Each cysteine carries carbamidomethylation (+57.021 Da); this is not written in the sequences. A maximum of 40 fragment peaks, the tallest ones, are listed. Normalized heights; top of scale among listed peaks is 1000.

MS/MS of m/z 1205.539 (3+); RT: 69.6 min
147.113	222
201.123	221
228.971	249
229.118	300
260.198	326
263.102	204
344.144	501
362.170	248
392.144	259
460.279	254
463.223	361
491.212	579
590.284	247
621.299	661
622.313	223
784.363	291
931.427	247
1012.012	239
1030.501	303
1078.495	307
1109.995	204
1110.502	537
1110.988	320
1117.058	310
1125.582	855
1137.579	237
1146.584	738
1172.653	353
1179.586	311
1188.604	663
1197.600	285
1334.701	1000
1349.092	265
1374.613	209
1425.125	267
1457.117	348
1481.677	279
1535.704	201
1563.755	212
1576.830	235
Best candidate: VEDFVITDGQEYPM[Oxidation]STNHYLNDVFYPEGYR, 0.90
Modifications: oxidation on M14
Molecular formula: C163H228N38O54S
Explained intensity: 30%
Residues the ladder does not order: V1-E2, I6-Y12, P13-H18, Y19-D22, P26-R30
Fragment ions: 621.299 (y5) | 784.363 (y6 +Y) | 931.427 (y7 +F) | 1030.501 (y8 +V) | 1535.704 (y12) | 1109.995 (y18^2) | 229.118 (b2 +VE) | 344.144 (b3 +D) | 491.212 (b4 +F) | 590.284 (b5 +V) | 201.123 (a2) | 362.170 (int DFV) | 392.144 (int EDF)

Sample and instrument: Sample conditions: organism: Metallosphaera javensis and Candidatus Micrarchaeota ARM-1; material: whole cells; treatment: co-culture with symbiont ARM-1. Enzyme: trypsin. Instrument: Orbitrap Exploris 480, HCD.